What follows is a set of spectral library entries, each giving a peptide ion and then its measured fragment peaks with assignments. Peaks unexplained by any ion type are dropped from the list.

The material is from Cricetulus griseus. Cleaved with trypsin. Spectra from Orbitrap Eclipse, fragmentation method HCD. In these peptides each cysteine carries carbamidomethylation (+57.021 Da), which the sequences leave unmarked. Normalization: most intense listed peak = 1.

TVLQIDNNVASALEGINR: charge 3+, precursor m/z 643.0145
[173.129,0.410] <a2>
[175.119,0.111] <y1>
[201.124,0.395] <b2>
[258.146,0.106] <internal VAS>
[314.209,0.095] <b3>
[402.247,0.088] <y3>
[442.268,0.146] <b4>
[459.269,0.672] <y4>
[555.352,0.113] <b5>
[588.312,0.706] <y5>
[701.396,0.561] <y6>
[772.432,0.252] <y7>
[859.465,0.767] <y8>
[881.440,0.253] <b8-NH3>
[898.465,0.533] <b8>
[930.502,1.000] <y9>
[997.534,0.095] <b9>
Estimated probability: 0.99

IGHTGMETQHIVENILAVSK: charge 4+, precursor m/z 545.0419
[171.113,0.031] <b2>
[185.129,0.053] <internal LA>
[216.135,0.073] <y2-H2O>
[234.145,0.397] <y2>
[259.172,0.060] <y5++>
[308.172,0.077] <b3>
[333.214,0.198] <y3>
[343.162,0.037] <internal VEN>
[404.251,0.747] <y4>
[409.220,0.048] <b4>
[517.336,0.698] <y5>
[537.745,0.049] <b10-H2O++>
[546.750,0.298] <b10++>
[594.287,0.049] <b11-H2O++>
[597.282,0.036] <b6>
[603.292,0.265] <b11++>
[630.420,0.046] <y6>
[643.821,0.055] <b12-H2O++>
[652.826,0.280] <b12++>
[708.342,0.054] <b13-H2O++>
[717.347,0.449] <b13++>
[726.325,0.038] <b7>
[744.463,0.033] <y7>
[765.364,0.153] <b14-H2O++>
[774.369,1.000] <b14++>
[821.905,0.038] <b15-H2O++>
[822.403,0.084] <b15-NH3++>
[830.911,0.217] <b15++>
[955.432,0.065] <b9>
[1092.491,0.053] <b10>
[1205.574,0.049] <b11>
Estimated probability: 0.99

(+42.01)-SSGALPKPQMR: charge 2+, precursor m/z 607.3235
[175.119,0.044] <y1>
[199.072,0.022] <b2-H2O>
[216.098,0.030] <internal SGA>
[226.155,0.099] <internal PK>
[256.093,0.102] <b3-H2O>
[274.104,0.339] <b3>
[317.146,0.020] <a4>
[327.131,0.037] <b4-H2O>
[330.187,0.012] <y5++>
[345.141,0.550] <b4>
[378.714,0.140] <y6++>
[435.256,0.082] <y7++>
[458.226,0.040] <b5>
[470.774,0.016] <y8++>
[499.285,0.043] <y9++>
[514.246,0.021] <y4-NH3>
[531.272,0.213] <y4>
[542.802,0.080] <y10++>
[582.309,0.013] <internal PKPQM>
[598.318,0.049] <parent-H2O++>
[659.367,0.039] <y5>
[739.393,0.036] <y6-NH3>
[756.419,1.000] <y6>
[869.503,0.114] <y7>
[940.541,0.026] <y8>
[997.562,0.025] <y9>
Estimated probability: 0.99

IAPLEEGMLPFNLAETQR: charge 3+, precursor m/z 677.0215
[157.134,0.086] <a2>
[175.119,0.087] <y1>
[183.149,0.085] <internal PL-CO>
[185.129,0.084] <b2>
[200.140,0.062] <internal NL-CO>
[211.144,0.079] <internal PL>
[217.134,0.172] <internal PF-CO>
[228.135,0.042] <internal NL>
[245.129,0.099] <internal PF>
[282.182,0.032] <b3>
[303.178,0.036] <y2>
[318.112,0.033] <internal EGM>
[340.187,0.198] <internal PLE>
[359.172,0.330] <internal PFN>
[404.226,0.179] <y3>
[411.224,0.032] <internal APLE>
[469.230,0.140] <internal PLEE>
[472.256,0.107] <internal LPFN>
[515.259,0.031] <y4-H2O>
[526.255,0.067] <internal PLEEG>
[529.768,0.185] <y9-NH3++>
[533.269,0.416] <y4>
[538.281,0.471] <y9++>
[586.300,0.031] <y5-H2O>
[594.823,0.068] <y10++>
[604.306,1.000] <y5>
[653.349,0.031] <b6>
[657.292,0.217] <internal PLEEGM>
[710.373,0.093] <b7>
[717.389,0.319] <y6>
[813.419,0.053] <y7-H2O>
[814.409,0.070] <y7-NH3>
[823.403,0.049] <b8-H2O>
[831.433,0.522] <y7>
[841.412,0.321] <b8>
[936.486,0.031] <b9-H2O>
[954.497,0.230] <b9>
[961.480,0.059] <y8-NH3>
[978.501,0.247] <y8>
[1058.528,0.151] <y9-NH3>
[1075.553,0.641] <y9>
[1188.637,0.030] <y10>
[1198.620,0.025] <b11>
[1312.661,0.038] <b12>
Estimated probability: 0.99